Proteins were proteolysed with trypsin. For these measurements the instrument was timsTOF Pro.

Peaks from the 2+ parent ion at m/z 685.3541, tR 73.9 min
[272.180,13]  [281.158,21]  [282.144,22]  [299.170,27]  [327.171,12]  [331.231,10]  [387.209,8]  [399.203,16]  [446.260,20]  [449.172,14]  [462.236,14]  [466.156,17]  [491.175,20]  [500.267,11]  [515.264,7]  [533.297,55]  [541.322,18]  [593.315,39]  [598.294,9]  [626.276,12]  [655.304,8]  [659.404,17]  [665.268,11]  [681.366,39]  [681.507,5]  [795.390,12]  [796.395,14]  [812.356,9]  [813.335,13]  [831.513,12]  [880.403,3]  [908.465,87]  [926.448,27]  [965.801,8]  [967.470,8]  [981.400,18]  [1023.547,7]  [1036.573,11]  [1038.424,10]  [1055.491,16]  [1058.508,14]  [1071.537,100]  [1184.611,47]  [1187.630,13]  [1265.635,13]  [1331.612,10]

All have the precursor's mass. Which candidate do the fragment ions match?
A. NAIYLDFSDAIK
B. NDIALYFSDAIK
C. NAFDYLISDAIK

A

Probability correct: 99%
Peak labels: 281.158 b3-H2O | 282.144 b3-NH3 | 299.170 b3 | 331.231 y3 | 446.260 y4 | 462.236 b4 | 533.297 y5 | 795.390 y7 | 908.465 y8 | 1071.537 y9 | 1184.611 y10